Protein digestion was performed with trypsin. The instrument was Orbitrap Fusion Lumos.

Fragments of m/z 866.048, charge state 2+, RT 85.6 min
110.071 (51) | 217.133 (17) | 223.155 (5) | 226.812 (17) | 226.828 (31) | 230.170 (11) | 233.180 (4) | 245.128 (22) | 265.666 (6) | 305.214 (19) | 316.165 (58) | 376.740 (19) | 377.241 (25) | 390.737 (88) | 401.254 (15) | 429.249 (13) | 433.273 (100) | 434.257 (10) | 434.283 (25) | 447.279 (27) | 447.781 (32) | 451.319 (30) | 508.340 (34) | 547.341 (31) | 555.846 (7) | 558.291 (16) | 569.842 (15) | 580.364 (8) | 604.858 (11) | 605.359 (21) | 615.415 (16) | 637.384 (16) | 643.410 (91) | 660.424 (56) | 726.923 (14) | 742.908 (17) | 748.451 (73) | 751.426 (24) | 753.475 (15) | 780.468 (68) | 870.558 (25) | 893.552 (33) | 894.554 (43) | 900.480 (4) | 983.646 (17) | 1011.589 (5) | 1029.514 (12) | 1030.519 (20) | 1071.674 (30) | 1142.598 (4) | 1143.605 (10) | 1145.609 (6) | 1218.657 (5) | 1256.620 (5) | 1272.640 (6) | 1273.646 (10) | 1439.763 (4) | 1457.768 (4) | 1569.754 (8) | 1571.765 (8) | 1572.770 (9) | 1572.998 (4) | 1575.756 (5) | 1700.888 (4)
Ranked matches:
1. (tmtpro)-ELLPLIPAEK(tmtpro) (0.99)
Elemental formula: C69[13C]14H141N13[15N]4O21; Explained intensity: 21%; Bonds covered: 7 of 9; Precursor neutral mass: 1730.081 Da; Order not fixed by the main ion series: P4-L5, P7-A8
Fragment annotation: 748.451: y4 | 660.424: b3 | 547.341: b2 | 1071.674: y7 | 451.319: y1 | 870.558: b5 | 305.214: tag ion | 983.646: b6 | 434.257: b1 | 580.364: y2